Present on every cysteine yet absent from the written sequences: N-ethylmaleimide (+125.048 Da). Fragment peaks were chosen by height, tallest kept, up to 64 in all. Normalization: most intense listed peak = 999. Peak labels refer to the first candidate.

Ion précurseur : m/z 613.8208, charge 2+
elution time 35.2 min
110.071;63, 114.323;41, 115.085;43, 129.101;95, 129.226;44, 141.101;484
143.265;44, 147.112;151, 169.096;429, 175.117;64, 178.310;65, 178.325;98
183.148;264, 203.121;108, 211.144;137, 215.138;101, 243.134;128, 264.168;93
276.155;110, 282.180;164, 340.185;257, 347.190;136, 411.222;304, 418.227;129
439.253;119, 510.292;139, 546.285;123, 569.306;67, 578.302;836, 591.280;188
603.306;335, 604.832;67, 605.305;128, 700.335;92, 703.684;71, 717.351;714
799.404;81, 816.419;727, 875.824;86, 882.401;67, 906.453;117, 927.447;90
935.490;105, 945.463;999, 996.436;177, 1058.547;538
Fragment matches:
m/z 147.112: y1
m/z 276.155: y2
m/z 347.190: y3
m/z 418.227: y4
m/z 546.285: y6
m/z 603.306: y7
m/z 717.351: y8
m/z 816.419: y9
m/z 945.463: y10
m/z 1058.547: y11
m/z 578.302: y12++
m/z 169.096: b2
m/z 282.180: b3
m/z 411.222: b4
m/z 510.292: b5
m/z 129.101: y1-H2O
m/z 799.404: y9-NH3
m/z 927.447: y10-H2O
m/z 264.168: b3-H2O
m/z 141.101: a2
m/z 605.305: p-NH3++
m/z 183.148: internal PI-CO
m/z 211.144: internal PI
m/z 215.138: internal IE-CO
m/z 243.134: internal IE
m/z 340.185: internal PIE
m/z 439.253: internal PIEV
Peptide matches:
- APIEVNGGAAAEK (very strong)
Modifications: none
Monoisotopic mass: 1225.6303 Da
Explained intensity: 83%
Backbone bonds with an ion: 11 of 12
Neutral mass: 1225.627 Da
Stretches of unproven order: G8-A9

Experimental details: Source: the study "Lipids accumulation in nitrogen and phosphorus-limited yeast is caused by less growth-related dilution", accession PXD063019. The study covers Yarrowia lipolytica and Rhodotorula toruloides. Experimental condition: strain: IFO0880; material: cells; method: label-free data-dependent acquisition, Orbitrap Fusion Lumos. Peptides were produced with trypsin as the protease. Fragment ions were generated by HCD.